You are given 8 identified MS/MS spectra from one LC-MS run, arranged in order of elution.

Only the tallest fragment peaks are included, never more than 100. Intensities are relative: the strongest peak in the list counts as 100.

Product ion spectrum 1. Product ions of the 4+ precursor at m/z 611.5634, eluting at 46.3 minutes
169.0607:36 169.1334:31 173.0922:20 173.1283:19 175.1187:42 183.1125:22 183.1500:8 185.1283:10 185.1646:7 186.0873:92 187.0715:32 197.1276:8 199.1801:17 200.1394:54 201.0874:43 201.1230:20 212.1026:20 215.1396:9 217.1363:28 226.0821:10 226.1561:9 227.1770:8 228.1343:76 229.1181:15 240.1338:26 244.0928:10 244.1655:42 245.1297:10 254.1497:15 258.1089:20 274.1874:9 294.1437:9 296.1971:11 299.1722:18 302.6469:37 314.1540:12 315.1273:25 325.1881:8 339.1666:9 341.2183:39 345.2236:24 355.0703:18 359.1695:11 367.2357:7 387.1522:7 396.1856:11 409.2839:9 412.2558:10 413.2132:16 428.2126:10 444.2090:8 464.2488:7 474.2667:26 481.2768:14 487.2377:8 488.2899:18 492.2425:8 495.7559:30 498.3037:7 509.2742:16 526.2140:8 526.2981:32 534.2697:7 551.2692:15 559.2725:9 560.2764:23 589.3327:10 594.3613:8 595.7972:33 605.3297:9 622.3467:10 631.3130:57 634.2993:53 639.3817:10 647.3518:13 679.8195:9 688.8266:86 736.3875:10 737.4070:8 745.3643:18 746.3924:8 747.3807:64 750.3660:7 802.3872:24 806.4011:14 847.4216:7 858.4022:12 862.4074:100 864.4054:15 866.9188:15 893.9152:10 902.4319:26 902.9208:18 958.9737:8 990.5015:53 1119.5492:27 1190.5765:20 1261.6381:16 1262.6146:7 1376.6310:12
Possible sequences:
#1 GQINLLAENLDAAEKDLC(cam)EAVR isolated at M+1: 0.99
Backbone bonds with an ion: 20 of 21; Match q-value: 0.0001
Peak annotations: y(1) +R 175.12, y(2) +V 274.19, y(3) +A 345.22, y(4) +E 474.27, y(5) +C(cam) 634.30, y(6) +L 747.38, y(7) +D 862.41, y(8) +K 990.50, y(8)(2+) 495.76, y(9) +E 1119.55, y(9)(2+) 560.28, y(10) +A 1190.58, y(10)(2+) 595.80, y(11)(2+) +A 631.31, y(12) +D 1376.63, y(12)(2+) 688.83, y(13)(2+) +L 745.36, y(14)(2+) +N 802.39, y(15)(2+) +E 866.92, y(16)(2+) +A 902.43, y(17)(2+) +L 958.97, b(2) +GQ 186.09, b(3) +I 299.17, b(4) +N 413.21, b(5) +L 526.30, b(6) +L 639.38, y(8)-NH3(2+) 487.24, y(9)-H2O(2+) 551.27, y(12)-H2O(2+) 679.82, y(15)-NH3(2+) 858.40, y(16)-NH3(2+) 893.92, b(2)-NH3 169.06, b(4)-NH3 396.19, b(5)-NH3 509.27, a(5) 498.30, int(AE-CO) 173.09, int(LA) 185.13, int(DA) 187.07, int(LL-CO) 199.18, int(IN-CO) 200.14, int(AE) 201.09, int(LD-CO) 201.12, int(EN-H2O) 226.08, int(LL) 227.18, int(IN) 228.13, int(LD) 229.12, int(EN) 244.09, int(DAA) 258.11, int(AEN) 315.13, int(INL) 341.22, int(DAAE) 387.15, int(NLLA) 412.26, int(LAEN) 428.21, int(AEKD) 444.21

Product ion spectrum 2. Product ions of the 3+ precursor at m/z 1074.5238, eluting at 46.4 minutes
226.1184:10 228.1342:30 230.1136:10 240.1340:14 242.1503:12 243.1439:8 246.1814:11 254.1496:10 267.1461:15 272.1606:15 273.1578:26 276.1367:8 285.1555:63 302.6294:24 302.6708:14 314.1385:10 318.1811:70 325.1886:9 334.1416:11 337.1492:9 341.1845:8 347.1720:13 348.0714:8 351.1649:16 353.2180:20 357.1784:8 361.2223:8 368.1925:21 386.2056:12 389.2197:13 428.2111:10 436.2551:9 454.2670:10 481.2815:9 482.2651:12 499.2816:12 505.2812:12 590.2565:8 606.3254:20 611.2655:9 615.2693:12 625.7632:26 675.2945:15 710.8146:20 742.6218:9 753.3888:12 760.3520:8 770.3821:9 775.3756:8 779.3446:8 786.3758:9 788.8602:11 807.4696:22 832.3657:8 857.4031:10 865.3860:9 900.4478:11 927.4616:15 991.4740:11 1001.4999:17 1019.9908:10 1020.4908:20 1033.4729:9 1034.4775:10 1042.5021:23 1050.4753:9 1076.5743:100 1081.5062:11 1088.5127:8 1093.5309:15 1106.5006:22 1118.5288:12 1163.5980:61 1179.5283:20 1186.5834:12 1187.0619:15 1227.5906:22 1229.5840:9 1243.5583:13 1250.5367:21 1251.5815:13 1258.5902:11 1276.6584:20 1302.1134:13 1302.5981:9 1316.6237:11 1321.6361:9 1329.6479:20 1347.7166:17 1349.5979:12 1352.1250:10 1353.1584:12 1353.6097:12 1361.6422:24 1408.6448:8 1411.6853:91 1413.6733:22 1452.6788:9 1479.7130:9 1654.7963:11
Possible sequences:
#1 GIFAQTTEWFGEAQNKPSPETFFTC(cam)VVK isolated at M+2: 0.85
#2 GIFAQTTEWFGEAQN(deam)KPSPETFFTC(cam)VVK isolated at M+1: 0.10
Either deamidation, or the instrument picked a heavier isotope.
Backbone bonds with an ion: 16 of 27; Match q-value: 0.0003
Peak annotations (best match): y(2) +VK 246.18, y(4) +C(cam)V 505.28, y(5) +T 606.33, y(6) +F 753.39, y(7) +F 900.45, y(8) +T 1001.50, y(10) +PE 1227.59, y(12) +PS 1411.69, y(13)(2+) +K 770.38, y(17)(2+) 991.47, y(18)(2+) +G 1019.99, y(19)(2+) +F 1093.53, y(20)(2+) +W 1186.58, y(23)(2+) +TTE 1352.13, b(3) +GIF 318.18, b(4) +A 389.22, b(9) 1034.48, y(6)-H2O(2+) 368.19, b(12)-H2O 1349.60, a(4) 361.22, y(18)(2+) 13C 1020.49

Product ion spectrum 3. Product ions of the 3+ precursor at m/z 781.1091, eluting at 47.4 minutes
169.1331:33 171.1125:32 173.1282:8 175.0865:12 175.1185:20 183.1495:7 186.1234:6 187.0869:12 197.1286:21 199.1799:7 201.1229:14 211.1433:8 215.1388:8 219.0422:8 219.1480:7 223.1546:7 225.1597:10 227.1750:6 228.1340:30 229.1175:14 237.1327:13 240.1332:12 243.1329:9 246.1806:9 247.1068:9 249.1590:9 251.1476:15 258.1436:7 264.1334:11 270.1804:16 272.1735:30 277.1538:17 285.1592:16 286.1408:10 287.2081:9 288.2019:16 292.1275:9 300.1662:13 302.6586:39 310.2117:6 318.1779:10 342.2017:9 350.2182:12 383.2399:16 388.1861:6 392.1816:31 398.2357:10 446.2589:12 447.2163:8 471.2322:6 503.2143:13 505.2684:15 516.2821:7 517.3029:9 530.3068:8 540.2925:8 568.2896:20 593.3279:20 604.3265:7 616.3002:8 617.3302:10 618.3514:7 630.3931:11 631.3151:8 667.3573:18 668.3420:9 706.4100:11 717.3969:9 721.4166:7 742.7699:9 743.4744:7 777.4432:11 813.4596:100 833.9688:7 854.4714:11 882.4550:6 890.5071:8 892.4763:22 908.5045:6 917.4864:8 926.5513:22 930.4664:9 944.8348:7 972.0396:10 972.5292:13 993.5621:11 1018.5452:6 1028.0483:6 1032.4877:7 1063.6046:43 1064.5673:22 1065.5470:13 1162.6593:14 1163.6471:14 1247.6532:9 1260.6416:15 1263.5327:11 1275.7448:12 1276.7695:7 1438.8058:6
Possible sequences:
#1 LGVQYLDLYLVHLPVSFHVK isolated at M+1: 0.99
Backbone bonds with an ion: 15 of 19; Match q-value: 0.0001
Peak annotations: y(2) +VK 246.18, y(3) +H 383.24, y(4) +F 530.31, y(5) +S 617.33, y(7) +PV 813.46, y(8) +L 926.55, y(9) +H 1063.60, y(10) +V 1162.66, y(11) +L 1275.74, y(12) +Y 1438.81, y(14)(2+) +DL 833.97, y(15)(2+) +L 890.51, y(16)(2+) +Y 972.04, b(2) +LG 171.11, b(3) +V 270.18, b(4) +Q 398.24, b(9) 1065.55, y(5)-H2O(2+) 300.17, int(LPV) 310.21, int(LDL) 342.20, int(LVH) 350.22, int(YLD) 392.18, int(VSFH) 471.23, int(PVSFH) 568.29, int(PVSFHV) 667.36

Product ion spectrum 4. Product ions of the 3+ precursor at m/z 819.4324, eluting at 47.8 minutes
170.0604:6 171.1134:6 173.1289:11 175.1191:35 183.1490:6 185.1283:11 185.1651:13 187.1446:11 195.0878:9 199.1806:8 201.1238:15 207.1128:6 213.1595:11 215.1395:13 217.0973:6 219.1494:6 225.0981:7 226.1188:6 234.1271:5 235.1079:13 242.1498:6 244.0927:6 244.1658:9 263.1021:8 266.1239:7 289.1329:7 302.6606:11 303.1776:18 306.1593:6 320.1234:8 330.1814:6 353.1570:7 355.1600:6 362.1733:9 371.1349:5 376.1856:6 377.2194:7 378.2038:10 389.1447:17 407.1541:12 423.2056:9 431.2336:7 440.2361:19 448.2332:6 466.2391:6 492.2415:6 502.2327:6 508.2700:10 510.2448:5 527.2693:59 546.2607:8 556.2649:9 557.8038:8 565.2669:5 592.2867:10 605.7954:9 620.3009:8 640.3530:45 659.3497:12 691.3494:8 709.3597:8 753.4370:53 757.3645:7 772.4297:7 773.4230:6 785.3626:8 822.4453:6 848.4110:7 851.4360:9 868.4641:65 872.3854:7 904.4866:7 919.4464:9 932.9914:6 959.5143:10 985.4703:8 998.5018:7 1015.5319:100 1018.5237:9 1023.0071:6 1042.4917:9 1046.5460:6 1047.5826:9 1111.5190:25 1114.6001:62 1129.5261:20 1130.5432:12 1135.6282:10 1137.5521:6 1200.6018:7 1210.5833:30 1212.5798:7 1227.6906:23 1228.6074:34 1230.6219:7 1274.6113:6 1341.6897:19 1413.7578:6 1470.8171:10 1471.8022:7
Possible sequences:
#1 GDFSIAGHSLGSVIVFDLLSHQR isolated at M+1: 0.99
Backbone bonds with an ion: 19 of 22; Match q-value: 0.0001
Peak annotations: y(1) +R 175.12, y(2) +Q 303.18, y(3) +H 440.24, y(4) +S 527.27, y(5) +L 640.35, y(6) +L 753.44, y(6)(2+) 377.22, y(7) +D 868.46, y(8) +F 1015.53, y(8)(2+) 508.27, y(9) +V 1114.60, y(9)(2+) 557.80, y(10) +I 1227.69, y(13) +GSV 1470.82, y(16)(2+) +HSL 904.49, y(17)(2+) +G 932.99, b(3) +GDF 320.12, b(4) +S 407.15, b(8) 785.36, b(9) +S 872.39, b(10) +L 985.47, b(11) +G 1042.49, b(12) +S 1129.53, b(12)(2+) 565.27, b(13) +V 1228.61, b(14) +I 1341.69, y(3)-NH3 423.21, y(4)-NH3 510.24, y(7)-NH3 851.44, y(8)-NH3 998.50, y(18)-H2O(2+) 959.51, b(4)-H2O 389.14, b(5)-H2O 502.23, b(12)-H2O 1111.52, b(12)-H2O(2+) 556.26, b(13)-H2O 1210.58, b(13)-H2O(2+) 605.80, a(8) 757.36, a(13) 1200.60, int(LG) 171.11, int(SI-CO) 173.13, int(IA) 185.13, int(VI-CO) 185.17, int(GH) 195.09, int(SI) 201.12, int(FS-CO) 207.11, int(VI) 213.16, int(FS-H2O) 217.10, int(HS) 225.10, int(FS) 235.11, int(IAG) 242.15, int(DF) 263.10, int(HQ) 266.12, int(SHQ) 353.16, int(VFD) 362.17, int(FDL) 376.19, int(LSHQ) 466.24

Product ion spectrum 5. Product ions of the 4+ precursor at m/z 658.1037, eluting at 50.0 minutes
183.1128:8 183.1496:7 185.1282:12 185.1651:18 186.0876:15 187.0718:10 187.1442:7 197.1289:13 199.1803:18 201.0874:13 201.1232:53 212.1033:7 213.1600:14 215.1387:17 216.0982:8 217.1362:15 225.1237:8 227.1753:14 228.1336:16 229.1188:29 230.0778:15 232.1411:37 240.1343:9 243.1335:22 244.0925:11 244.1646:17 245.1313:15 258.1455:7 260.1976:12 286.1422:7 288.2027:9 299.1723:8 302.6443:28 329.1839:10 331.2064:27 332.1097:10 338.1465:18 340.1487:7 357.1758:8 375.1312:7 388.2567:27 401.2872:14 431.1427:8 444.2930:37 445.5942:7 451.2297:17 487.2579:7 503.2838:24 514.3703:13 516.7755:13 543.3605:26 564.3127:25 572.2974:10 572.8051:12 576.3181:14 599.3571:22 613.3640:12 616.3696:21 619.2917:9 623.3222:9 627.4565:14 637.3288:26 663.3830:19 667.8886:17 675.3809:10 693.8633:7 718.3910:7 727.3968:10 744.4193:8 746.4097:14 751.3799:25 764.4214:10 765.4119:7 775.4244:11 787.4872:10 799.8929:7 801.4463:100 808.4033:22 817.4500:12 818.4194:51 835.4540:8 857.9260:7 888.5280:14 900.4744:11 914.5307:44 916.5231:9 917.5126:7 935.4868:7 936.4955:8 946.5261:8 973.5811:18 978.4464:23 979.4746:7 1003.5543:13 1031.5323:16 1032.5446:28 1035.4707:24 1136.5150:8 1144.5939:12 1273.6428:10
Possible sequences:
#1 AEKDKSQLMLEIDNVLGQLDGALK isolated at M+1: 0.99
Backbone bonds with an ion: 17 of 23; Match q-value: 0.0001
Peak annotations: y(2) +LK 260.20, y(4) +GA 388.26, y(5) +D 503.28, y(6) +L 616.37, y(7) +Q 744.42, y(8) +G 801.45, y(9) +L 914.53, b(2) +AE 201.09, b(3) +K 329.18, b(5) +DK 572.30, b(8) +SQL 900.47, b(9) +M 1031.53, b(10) +L 1144.59, b(10)(2+) 572.81, b(11) +E 1273.64, b(11)(2+) 637.33, b(12)(2+) +I 693.86, b(13)(2+) +D 751.38, b(14)(2+) +N 808.40, b(15)(2+) +V 857.93, y(7)-NH3 727.40, b(14)-NH3(2+) 799.89, int(DGA) 244.09, int(LDG) 286.14, int(LGQ) 299.17, int(QLD) 357.18, int(LMLE) 487.26, b(9) 13C 1032.54

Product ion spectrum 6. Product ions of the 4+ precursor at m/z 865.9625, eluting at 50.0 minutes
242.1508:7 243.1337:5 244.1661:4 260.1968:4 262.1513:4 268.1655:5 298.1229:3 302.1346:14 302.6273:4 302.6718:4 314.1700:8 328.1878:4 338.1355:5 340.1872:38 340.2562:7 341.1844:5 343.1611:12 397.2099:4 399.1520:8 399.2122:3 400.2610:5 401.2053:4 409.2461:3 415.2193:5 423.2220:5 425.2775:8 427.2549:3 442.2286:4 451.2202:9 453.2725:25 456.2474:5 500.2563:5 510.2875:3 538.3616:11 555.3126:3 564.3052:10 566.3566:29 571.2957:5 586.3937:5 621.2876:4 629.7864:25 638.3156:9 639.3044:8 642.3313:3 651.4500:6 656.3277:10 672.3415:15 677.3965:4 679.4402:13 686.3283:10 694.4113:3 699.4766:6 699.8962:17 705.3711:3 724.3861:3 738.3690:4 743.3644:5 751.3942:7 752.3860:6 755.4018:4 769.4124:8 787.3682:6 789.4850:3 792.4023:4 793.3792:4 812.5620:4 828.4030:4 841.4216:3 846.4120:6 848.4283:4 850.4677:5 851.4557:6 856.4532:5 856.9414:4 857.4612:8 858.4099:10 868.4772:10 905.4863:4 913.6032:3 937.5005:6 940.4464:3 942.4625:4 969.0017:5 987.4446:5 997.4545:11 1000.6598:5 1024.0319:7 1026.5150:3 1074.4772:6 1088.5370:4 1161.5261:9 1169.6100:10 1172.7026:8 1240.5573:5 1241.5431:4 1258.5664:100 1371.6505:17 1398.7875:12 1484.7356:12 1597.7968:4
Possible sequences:
#1 EAILNDIVSVDLIQPEIILLPSSEADTATHSR isolated at M+1: 0.98
Backbone bonds with an ion: 20 of 31; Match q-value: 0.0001
Peak annotations: y(2) +SR 262.15, y(3) +H 399.21, y(4) +T 500.26, y(5) +A 571.30, y(6) +T 672.34, y(7) +D 787.37, y(8) +A 858.41, y(9) +E 987.44, y(10) +S 1074.48, y(11) +S 1161.53, y(12) +P 1258.57, y(12)(2+) 629.79, y(13) +L 1371.65, y(13)(2+) 686.33, y(14) +L 1484.74, y(18)(2+) 969.00, b(3) +EAI 314.17, b(4) +L 427.25, b(6) +ND 656.33, b(7) +I 769.41, b(8) +V 868.48, b(11) +SVD 1169.61, y(12)-H2O 1240.56, y(12)-NH3 1241.54, y(19)-H2O(2+) 1024.03, b(4)-H2O 409.25, b(6)-H2O 638.32, b(6)-NH3 639.30, b(7)-H2O 751.39, b(7)-NH3 752.39, b(8)-H2O 850.47, b(8)-NH3 851.46, b(9)-H2O 937.50, int(IQ) 242.15, int(EI) 243.13, int(SVD) 302.13, int(DIV) 328.19, int(PEI) 340.19, int(LND) 343.16, int(VSVD) 401.21, int(DIVS) 415.22, int(NDIV) 442.23, int(PEII) 453.27, int(ILND) 456.25, int(PEIIL) 566.36, int(PEIILL) 679.44

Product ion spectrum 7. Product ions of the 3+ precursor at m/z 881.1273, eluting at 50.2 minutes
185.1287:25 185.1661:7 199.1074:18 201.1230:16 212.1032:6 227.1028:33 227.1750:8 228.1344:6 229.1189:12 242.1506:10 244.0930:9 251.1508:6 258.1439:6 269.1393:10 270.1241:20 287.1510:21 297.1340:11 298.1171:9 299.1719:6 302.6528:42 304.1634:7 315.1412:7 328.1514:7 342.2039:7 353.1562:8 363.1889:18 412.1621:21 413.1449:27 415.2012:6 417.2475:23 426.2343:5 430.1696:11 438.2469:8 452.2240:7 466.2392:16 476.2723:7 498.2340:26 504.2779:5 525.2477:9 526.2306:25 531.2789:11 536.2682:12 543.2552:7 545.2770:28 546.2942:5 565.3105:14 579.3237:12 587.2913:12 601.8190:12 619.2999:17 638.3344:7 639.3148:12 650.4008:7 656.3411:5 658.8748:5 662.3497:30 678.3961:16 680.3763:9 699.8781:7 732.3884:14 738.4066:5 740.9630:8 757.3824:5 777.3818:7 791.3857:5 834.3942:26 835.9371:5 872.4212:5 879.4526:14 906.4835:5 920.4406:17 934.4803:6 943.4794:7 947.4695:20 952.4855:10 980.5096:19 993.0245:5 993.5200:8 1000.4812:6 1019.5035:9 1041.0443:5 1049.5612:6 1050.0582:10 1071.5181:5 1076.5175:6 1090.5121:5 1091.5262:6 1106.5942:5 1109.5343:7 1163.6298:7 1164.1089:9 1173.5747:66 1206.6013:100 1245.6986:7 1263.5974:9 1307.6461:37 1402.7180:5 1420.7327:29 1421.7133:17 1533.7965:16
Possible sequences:
#1 QWDILVGGTHLLTPETFLSDLER isolated at M+1: 0.99
Backbone bonds with an ion: 17 of 22; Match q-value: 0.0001
Peak annotations: y(2) +ER 304.16, y(3) +L 417.25, y(5) +SD 619.30, y(6) +L 732.39, y(7) +F 879.45, y(8) +T 980.51, y(9) +E 1109.53, y(10) +P 1206.60, y(11) +T 1307.65, y(12) +L 1420.73, y(13) +L 1533.80, y(14)(2+) +H 835.94, y(17)(2+) +GGT 943.48, y(18)(2+) +V 993.02, y(19)(2+) +L 1049.56, y(21)(2+) +DI 1163.63, b(2) +QW 315.14, b(3) +D 430.17, b(4) +I 543.26, b(5) +L 656.34, y(9)-H2O 1091.53, y(12)-H2O 1402.72, y(17)-H2O(2+) 934.48, y(19)-NH3(2+) 1041.04, b(2)-H2O 297.13, b(2)-NH3 298.12, b(3)-H2O 412.16, b(3)-NH3 413.14, b(4)-H2O 525.25, b(4)-NH3 526.23, b(5)-H2O 638.33, b(5)-NH3 639.31, b(9)-H2O 952.49, b(10)-NH3 1090.51, b(10)-H2O(2+) 545.28, b(11)-H2O(2+) 601.82, a(2) 287.15, int(TP) 199.11, int(LS) 201.12, int(PE) 227.10, int(IL) 227.18, int(DI) 229.12, int(HL) 251.15, int(TPE) 328.15, int(DIL) 342.20, int(GGTH) 353.16, y(18)(2+) 13C 993.52, y(19)(2+) 13C 1050.06

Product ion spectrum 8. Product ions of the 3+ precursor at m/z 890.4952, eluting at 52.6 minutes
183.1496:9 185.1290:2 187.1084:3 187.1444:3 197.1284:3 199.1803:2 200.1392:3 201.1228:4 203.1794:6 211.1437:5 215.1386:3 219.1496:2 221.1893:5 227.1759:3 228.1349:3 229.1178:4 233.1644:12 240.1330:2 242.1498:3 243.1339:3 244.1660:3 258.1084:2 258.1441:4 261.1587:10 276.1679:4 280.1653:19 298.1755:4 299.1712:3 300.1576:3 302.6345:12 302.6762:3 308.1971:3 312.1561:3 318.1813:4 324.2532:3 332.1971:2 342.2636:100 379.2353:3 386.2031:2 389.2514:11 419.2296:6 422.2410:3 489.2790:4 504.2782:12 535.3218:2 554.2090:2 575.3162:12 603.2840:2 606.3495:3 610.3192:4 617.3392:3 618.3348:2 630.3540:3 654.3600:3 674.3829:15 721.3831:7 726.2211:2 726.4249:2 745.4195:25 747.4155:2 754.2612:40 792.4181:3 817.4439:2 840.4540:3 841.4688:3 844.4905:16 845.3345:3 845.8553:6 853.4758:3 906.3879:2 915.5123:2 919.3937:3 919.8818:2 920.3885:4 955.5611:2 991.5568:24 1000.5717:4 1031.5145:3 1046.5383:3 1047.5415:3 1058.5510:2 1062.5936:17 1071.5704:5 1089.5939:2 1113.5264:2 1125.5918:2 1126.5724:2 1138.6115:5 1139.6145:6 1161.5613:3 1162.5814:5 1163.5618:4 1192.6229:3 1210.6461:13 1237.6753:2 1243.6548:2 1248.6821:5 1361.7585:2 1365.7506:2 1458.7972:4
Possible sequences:
#1 FIASPPLNLADAPISVAFVAVADITR isolated at M+1: 0.99
Backbone bonds with an ion: 17 of 25; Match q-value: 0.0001
Peak annotations: y(2) +TR 276.17, y(3) +I 389.25, y(4) +D 504.28, y(5) +A 575.32, y(6) +V 674.38, y(7) +A 745.42, y(8) +V 844.49, y(9) +F 991.56, y(10) +A 1062.59, y(12) +SV 1248.68, b(2) +FI 261.16, b(3) +A 332.20, b(4) +S 419.23, b(7) +PPL 726.42, b(8) +N 840.45, b(11) +LAD 1139.61, b(12) +A 1210.65, b(12)-H2O 1192.62, a(2) 233.16, int(SVA-H2O) 240.13, int(AVA) 242.15, int(ADA) 258.11, int(SVA) 258.14, int(PIS-H2O) 280.17, int(PIS) 298.18, int(NLA) 299.17, int(LAD) 300.16, int(PPL) 308.20, int(VAF) 318.18, int(PPLN) 422.24, int(PPLNL) 535.32

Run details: Organism: Echinococcus multilocularis. Experimental condition: material: metacestode vesicle tissue; method: nanoLC C18, Q Exactive, data-dependent label-free. Cleaved with trypsin. Dissociation method: HCD.